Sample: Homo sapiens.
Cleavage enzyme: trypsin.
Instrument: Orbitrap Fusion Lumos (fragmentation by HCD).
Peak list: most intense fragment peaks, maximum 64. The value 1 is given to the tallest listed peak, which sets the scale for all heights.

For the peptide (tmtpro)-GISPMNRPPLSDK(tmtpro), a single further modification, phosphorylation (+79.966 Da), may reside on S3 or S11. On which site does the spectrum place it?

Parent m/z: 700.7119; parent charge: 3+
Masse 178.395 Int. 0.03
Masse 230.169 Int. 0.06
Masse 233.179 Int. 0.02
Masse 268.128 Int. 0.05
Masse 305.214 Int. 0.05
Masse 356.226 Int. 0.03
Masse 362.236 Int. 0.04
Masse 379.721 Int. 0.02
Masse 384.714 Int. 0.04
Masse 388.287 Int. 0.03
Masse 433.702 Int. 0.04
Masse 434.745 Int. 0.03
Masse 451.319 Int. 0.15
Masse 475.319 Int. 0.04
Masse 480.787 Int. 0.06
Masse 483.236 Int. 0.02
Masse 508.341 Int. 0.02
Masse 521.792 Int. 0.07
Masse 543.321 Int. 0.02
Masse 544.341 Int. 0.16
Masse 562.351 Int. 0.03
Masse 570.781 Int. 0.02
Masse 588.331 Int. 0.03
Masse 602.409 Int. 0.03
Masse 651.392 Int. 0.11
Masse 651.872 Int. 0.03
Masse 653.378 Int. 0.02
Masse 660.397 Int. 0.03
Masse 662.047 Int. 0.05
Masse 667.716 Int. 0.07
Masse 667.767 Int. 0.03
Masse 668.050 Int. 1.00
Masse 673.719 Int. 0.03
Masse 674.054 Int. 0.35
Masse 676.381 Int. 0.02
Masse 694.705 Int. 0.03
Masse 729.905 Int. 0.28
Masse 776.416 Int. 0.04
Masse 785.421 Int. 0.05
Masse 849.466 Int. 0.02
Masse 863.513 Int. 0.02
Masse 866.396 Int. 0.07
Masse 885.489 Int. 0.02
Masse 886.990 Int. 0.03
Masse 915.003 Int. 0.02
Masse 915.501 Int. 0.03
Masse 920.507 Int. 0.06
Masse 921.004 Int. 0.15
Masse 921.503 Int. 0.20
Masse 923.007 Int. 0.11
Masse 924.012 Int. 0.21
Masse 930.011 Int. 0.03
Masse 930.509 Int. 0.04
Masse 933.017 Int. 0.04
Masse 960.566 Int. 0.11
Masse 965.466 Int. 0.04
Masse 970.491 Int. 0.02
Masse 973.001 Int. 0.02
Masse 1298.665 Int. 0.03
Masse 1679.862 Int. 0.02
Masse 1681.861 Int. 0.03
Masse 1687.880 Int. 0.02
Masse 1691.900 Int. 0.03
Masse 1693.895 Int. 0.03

Result: site S3, (tmtpro)-GIS(ph)PMNRPPLSDK(tmtpro). Ion(s) y(6)++ at 480.787, y(10)++ at 729.905 and y(6) at 960.566: match for S3, no match for S11.

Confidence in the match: 99%
Peaks accounted for: 451.319 is y(1); 653.378 is y(3); 863.513 is y(5); 960.566 is y(6); 480.787 is y(6)++; 729.905 is y(10)++; 362.236 is b(1); 475.319 is b(2); 570.781 is b(7)++; 544.341 is b(3)-H3PO4; 521.792 is b(7)-H3PO4++; 776.416 is b(12)-H3PO4++; 668.050 is precursor-H3PO4+++; 694.705 is precursor-H2O+++; 305.214 is tag ion